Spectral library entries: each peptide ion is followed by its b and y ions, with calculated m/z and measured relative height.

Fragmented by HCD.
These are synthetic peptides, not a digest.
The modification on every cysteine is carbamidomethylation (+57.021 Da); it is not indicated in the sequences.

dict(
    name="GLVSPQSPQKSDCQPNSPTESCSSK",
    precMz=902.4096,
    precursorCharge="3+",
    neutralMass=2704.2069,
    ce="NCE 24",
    mz_array=[1175.01, 597.26, 1193.51, 895.38, 1218.52, 357.21, 756.86, 270.18, 1018.94, 1512.71, 982.41, 1062.45, 171.11, 905.92, 669.36, 568.24, 1096.46, 862.41, 1224.62, 1268.06, 741.30, 582.32, 692.83, 1384.65, 1126.48, 661.29, 448.19, 697.28, 481.21, 321.18, 612.81, 798.33, 805.39, 1481.60, 234.14, 454.27, 1022.56, 894.47, 842.33, 1069.49, 1321.57, 147.11, 1109.59, 491.71, 1004.97, 970.41, 1683.66, 954.45, 1236.54, 1596.63, 1810.84, 798.82],
    intensity_array=[1.00, 0.97, 0.88, 0.52, 0.48, 0.38, 0.34, 0.33, 0.31, 0.24, 0.23, 0.22, 0.18, 0.16, 0.14, 0.11, 0.09, 0.08, 0.07, 0.07, 0.06, 0.06, 0.06, 0.06, 0.05, 0.05, 0.05, 0.04, 0.04, 0.03, 0.03, 0.03, 0.03, 0.03, 0.02, 0.02, 0.02, 0.02, 0.02, 0.02, 0.02, 0.02, 0.02, 0.01, 0.01, 0.01, 0.01, 0.01, 0.01, 0.01, 0.01, 0.01],
    ann=["y(21)++", "y(11)++", "y(11)", "y(8)", "y(22)++", "b(4)", "b(14)++", "b(3)", "y(18)++", "b(14)", "y(9)", "y(19)++", "b(2)", "b(17)++", "b(7)", "y(5)", "y(10)", "b(16)++", "b(12)", "y(23)++", "y(13)++", "b(6)", "b(13)++", "b(13)", "y(20)++", "y(12)++", "y(8)++", "y(6)", "y(4)", "y(3)", "b(12)++", "y(7)", "b(15)++", "y(13)", "y(2)", "b(5)", "b(10)", "b(9)", "y(15)++", "b(20)++", "y(12)", "y(1)", "b(11)", "y(9)++", "b(19)++", "y(17)++", "y(15)", "b(18)++", "b(23)++", "y(14)", "b(17)", "y(14)++"]
)

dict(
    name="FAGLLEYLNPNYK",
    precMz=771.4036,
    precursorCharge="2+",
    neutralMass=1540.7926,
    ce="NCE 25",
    mz_array=[1040.50, 1153.59, 521.27, 911.46, 276.13, 635.31, 389.22, 748.40, 502.30, 219.11, 1323.69, 631.34, 794.41, 907.49, 1021.54, 310.18, 147.11, 1266.67, 577.30, 662.35, 424.22, 1395.69, 697.87, 1394.73, 633.84, 1118.59, 1232.63, 456.23, 520.76],
    intensity_array=[1.00, 0.86, 0.66, 0.65, 0.56, 0.55, 0.46, 0.40, 0.24, 0.23, 0.21, 0.17, 0.14, 0.12, 0.09, 0.07, 0.06, 0.05, 0.04, 0.03, 0.03, 0.03, 0.03, 0.02, 0.02, 0.01, 0.01, 0.01, 0.01],
    ann=["y(8)", "y(9)", "y(4)", "y(7)", "b(3)", "y(5)", "b(4)", "y(6)", "b(5)", "b(2)", "y(11)", "b(6)", "b(7)", "b(8)", "b(9)", "y(2)", "y(1)", "y(10)", "y(9)++", "y(11)++", "y(3)", "b(12)", "y(12)++", "y(12)", "y(10)++", "b(10)", "b(11)", "y(7)++", "y(8)++"]
)

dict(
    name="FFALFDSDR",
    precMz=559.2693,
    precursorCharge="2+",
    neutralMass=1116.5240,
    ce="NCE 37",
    mz_array=[823.39, 295.14, 377.18, 639.27, 175.12, 752.36, 366.18, 970.46, 492.20, 290.15],
    intensity_array=[1.00, 0.60, 0.55, 0.51, 0.48, 0.39, 0.25, 0.18, 0.16, 0.03],
    ann=["y(7)", "b(2)", "y(3)", "y(5)", "y(1)", "y(6)", "b(3)", "y(8)", "y(4)", "y(2)"]
)

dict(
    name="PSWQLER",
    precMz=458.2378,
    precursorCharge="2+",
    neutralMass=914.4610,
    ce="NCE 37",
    mz_array=[818.42, 175.12, 731.38, 545.30, 417.25, 185.09, 304.16, 499.23, 741.36, 612.31],
    intensity_array=[1.00, 0.54, 0.51, 0.36, 0.24, 0.24, 0.10, 0.02, 0.01, 0.01],
    ann=["y(6)", "y(1)", "y(5)", "y(4)", "y(3)", "b(2)", "y(2)", "b(4)", "b(6)", "b(5)"]
)

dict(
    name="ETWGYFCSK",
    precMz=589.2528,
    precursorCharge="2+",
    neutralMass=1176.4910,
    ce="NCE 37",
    mz_array=[761.33, 394.18, 541.24, 234.14, 704.31, 947.41, 147.11, 231.10],
    intensity_array=[1.00, 0.94, 0.84, 0.48, 0.30, 0.20, 0.19, 0.07],
    ann=["y(6)", "y(3)", "y(4)", "y(2)", "y(5)", "y(7)", "y(1)", "b(2)"]
)

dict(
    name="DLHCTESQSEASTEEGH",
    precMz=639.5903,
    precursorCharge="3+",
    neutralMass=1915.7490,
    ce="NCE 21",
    mz_array=[659.26, 730.30, 156.08, 946.37, 594.24, 572.23, 629.75, 486.20, 859.34, 971.39, 471.18, 756.30, 843.33, 529.71],
    intensity_array=[1.00, 0.81, 0.81, 0.57, 0.53, 0.46, 0.39, 0.38, 0.36, 0.35, 0.25, 0.24, 0.23, 0.16],
    ann=["y(6)", "y(7)", "y(1)", "y(9)", "b(10)++", "y(5)", "b(11)++", "b(8)++", "y(8)", "b(8)", "y(4)", "b(6)", "b(7)", "b(9)++"]
)